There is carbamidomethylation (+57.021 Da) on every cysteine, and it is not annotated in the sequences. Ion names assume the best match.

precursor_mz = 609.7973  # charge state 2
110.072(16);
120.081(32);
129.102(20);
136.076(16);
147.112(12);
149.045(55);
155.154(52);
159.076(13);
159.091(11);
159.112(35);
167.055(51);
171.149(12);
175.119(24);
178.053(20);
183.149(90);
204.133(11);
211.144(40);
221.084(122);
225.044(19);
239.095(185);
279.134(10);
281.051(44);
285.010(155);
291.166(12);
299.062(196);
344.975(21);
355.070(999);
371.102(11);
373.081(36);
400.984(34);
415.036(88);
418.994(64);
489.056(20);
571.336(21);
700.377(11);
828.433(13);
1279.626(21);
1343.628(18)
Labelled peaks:
175.119  y1
571.336  y4
700.377  y5
828.433  y6
120.081  immonium F
159.091  immonium W
Peptide candidates:
1) GDAFQEPLWR (confidence 90%)
Mods: none | Calculated monoisotopic mass: 1217.5829 Da | Precursor mass error: -2.4 ppm | Bond coverage: 4 of 9 | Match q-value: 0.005 | Observed mass: 1217.580 Da | Stretches of unproven order: G1-F4, P7-W9

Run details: The sample was digested using trypsin. MS instrument: Orbitrap Fusion. Note that fragments of known charge are reported as if singly charged.